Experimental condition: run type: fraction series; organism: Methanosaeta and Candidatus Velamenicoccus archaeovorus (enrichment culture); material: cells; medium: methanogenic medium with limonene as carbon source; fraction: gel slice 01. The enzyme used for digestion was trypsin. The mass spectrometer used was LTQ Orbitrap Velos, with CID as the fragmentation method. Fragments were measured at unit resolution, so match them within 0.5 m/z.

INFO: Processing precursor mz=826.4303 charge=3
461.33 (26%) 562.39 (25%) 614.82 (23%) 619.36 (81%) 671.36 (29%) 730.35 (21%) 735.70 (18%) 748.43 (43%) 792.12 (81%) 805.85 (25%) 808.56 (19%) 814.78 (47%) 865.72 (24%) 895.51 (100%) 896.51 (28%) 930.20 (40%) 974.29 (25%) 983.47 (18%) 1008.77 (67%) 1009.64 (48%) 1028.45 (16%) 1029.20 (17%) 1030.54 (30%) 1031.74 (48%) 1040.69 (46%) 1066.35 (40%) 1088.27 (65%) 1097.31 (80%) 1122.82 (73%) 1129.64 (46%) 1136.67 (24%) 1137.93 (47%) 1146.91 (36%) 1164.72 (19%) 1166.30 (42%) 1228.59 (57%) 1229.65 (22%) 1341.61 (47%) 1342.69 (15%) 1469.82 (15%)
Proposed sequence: GQVLDSSDDIVVIQIFEGTGGLSK
Probability: 99%
Modified residues: none
Elemental formula: C108H177N27O39
Calculated monoisotopic mass: 2476.2697 Da
Intensity explained: 78%
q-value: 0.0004
Peak annotations: y5 461.33 | y6 562.39 | b12++ 614.82 | y7 619.36 | b13++ 671.36 | y8-H2O 730.35 | b14++ 735.70 | y8 748.43 | b15++ 792.12 | b16++ 865.72 | y9 895.51 | y9 iso1 896.51 | b17++ 930.20 | y19-H2O++ 974.29 | y19++ 983.47 | y10 or b19++ 1008.77 | b10 1030.54 | y20++ 1040.69 | b21++ 1066.35 | y21++ 1097.31 | b22++ 1122.82 | b11 1129.64 | y11 1136.67 | y22++ 1146.91 | b23++ 1166.30 | b12 1228.59 | b12 iso1 1229.65 | b13 1341.61 | b13 iso1 1342.69 | b14 1469.82